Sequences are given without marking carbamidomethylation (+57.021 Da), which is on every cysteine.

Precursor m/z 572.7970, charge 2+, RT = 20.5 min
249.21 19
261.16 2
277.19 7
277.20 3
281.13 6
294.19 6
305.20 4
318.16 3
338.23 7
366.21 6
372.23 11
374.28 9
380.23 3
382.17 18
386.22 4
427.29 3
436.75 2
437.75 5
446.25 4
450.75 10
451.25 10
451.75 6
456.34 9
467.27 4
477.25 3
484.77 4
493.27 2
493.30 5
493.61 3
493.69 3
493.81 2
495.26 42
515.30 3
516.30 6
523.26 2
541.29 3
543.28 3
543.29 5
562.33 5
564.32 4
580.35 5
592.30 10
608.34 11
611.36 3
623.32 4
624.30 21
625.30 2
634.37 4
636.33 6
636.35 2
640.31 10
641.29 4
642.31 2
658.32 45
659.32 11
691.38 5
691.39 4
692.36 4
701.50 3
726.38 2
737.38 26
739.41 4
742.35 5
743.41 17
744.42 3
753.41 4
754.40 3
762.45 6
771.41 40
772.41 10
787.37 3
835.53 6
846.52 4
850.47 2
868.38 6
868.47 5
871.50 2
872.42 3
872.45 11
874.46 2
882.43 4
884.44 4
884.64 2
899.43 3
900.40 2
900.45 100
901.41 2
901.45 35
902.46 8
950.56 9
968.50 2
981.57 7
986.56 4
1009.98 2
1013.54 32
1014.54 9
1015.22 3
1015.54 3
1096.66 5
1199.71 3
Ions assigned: 249.21 a2; 277.19 b2; 374.28 y3; 450.75 b7²⁺; 515.30 a4; 543.29 b4; 640.31 b5-H2O; 641.29 b5-H2O 13C; 658.32 b5; 659.32 b5 13C; 739.41 y6; 743.41 a6; 753.41 b6-H2O; 771.41 b6; 772.41 b6 13C; 850.47 y7-H2O; 868.38 y7; 872.45 a7; 882.43 b7-H2O; 900.45 b7; 901.41 b7 13C; 981.57 y8; 1013.54 b8; 1014.54 b8 13C
Possible identities: {"YLEHDLELL": "almost certain"}
Modifications: none | Chemical formula: C53H81N11O17 | Explained intensity: 45% | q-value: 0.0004 | Specificity: one end was not made by the enzyme | Order taken from the database: none

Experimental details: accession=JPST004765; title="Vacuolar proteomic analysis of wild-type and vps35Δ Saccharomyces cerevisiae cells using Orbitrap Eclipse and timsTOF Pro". In terms of species, the sample is from Saccharomyces cerevisiae. Vacuoles isolated from stationary-phase yeast cells; label-free LC-MS/MS acquired on Orbitrap Eclipse and timsTOF Pro for cross-validation. Recorded for this sample: strain: BY4741; material: isolated vacuoles; genotype: wild type; time: stationary phase. Enzyme used for proteolysis: trypsin. Fragment tolerance: 0.5 m/z.